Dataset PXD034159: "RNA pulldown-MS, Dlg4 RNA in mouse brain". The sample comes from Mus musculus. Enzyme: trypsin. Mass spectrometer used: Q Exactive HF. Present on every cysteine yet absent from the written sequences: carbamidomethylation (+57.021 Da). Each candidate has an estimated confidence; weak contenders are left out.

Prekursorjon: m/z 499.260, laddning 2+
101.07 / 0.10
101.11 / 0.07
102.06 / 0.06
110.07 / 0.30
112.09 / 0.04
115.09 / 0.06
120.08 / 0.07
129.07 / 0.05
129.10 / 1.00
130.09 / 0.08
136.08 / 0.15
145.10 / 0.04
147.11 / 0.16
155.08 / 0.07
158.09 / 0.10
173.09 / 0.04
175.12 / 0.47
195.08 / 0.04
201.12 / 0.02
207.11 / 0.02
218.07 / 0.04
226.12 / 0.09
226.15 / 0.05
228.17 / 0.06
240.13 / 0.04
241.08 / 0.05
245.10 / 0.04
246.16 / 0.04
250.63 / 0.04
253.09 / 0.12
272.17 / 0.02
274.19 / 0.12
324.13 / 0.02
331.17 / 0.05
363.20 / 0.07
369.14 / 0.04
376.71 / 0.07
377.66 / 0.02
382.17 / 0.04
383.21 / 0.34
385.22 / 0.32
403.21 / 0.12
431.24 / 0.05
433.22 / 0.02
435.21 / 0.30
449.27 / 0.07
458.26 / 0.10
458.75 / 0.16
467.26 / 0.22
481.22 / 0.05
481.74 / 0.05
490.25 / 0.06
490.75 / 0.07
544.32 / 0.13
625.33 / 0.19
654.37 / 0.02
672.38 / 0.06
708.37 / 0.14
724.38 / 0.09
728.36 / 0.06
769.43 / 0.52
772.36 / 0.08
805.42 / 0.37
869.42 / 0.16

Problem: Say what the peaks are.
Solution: y1 at 175.12; y5 at 625.33; y6 at 772.36; y7 at 869.42; y7(2+) at 435.21; b2 at 226.15; y1-NH3 at 158.09; y6-CH4SO at 708.37; y7-CH4SO at 805.42; y7-CH4SO(2+) at 403.21; a1 at 101.11; prec-CH4SO(2+) at 467.26; prec-H2O(2+) at 490.25; prec-NH3(2+) at 490.75; R-NH3 immonium at 112.09; Y immonium at 136.08

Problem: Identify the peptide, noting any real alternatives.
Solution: KPM[+15.9949]SSYLR
Confidence: 99%

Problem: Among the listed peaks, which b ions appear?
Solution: b2.

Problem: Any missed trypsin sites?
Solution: None.

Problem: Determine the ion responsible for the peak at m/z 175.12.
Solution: For m/z 175.12, the assignment is y1: the last residue (R), charge 1+.